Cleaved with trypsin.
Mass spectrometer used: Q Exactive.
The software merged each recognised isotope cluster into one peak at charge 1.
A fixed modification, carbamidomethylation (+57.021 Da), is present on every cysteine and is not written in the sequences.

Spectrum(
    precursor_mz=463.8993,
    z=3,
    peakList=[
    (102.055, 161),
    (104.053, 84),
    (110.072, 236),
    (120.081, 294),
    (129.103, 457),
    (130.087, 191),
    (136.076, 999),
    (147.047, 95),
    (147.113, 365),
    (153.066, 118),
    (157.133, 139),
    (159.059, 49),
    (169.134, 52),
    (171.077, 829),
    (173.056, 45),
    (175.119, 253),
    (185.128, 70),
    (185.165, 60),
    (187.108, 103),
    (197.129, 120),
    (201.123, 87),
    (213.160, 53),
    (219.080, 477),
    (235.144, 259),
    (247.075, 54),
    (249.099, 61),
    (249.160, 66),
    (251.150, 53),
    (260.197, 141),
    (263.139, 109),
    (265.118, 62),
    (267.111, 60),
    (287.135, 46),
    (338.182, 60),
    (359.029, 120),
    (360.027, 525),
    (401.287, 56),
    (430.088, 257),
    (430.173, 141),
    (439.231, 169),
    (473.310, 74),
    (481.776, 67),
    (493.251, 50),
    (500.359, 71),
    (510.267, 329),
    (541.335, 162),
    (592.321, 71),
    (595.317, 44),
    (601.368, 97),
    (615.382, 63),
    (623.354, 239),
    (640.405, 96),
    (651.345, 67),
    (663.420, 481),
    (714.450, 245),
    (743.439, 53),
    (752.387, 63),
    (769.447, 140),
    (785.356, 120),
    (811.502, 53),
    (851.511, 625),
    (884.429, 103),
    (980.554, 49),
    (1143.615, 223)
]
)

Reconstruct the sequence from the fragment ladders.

Neutral mass 1388.676 Da (precursor m/z 463.8993, 3+).

y series read C-terminus first; origin at water plus a proton (19.018):
y1 147.113: +128.095 = K
y2 260.197: +113.084 = L/I
y4 473.310: +213.113 = possibly G + R, or N + V (order not shown)
y5 601.368: +128.058 = Q
y6 714.450: +113.082 = L/I
y7 851.511: +137.061 = H
y8 980.554: +129.043 = E
y9 1143.615: +163.061 = Y
From the final y ion to the whole peptide (MH+): 246.07 = possibly D + M (order not shown)

The steps fix <gap 246.07>YEHLQ<gap 213.113>LK, where a mass stands for residues that they leave open. I and L are not distinguished.

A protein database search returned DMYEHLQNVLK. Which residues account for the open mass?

Gap 246.07 -> DM (246.067)
Gap 213.113 -> NV (213.111)
Calculated mass 1388.676 Da; observed 1388.676 Da.

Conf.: near certain
Peaks accounted for:
  102.055 immonium E
  104.053 immonium M
  110.072 immonium H
  129.103 y1-H2O
  130.087 y1-NH3
  136.076 immonium Y
  147.113 y1
  219.080 a2
  247.075 b2
  260.197 y2
  430.173 internal-YEH
  473.310 y4
  481.776 y8-H2O 2+
  493.251 internal-HLQN
  601.368 y5
  714.450 y6
  851.511 y7
  980.554 y8
  1143.615 y9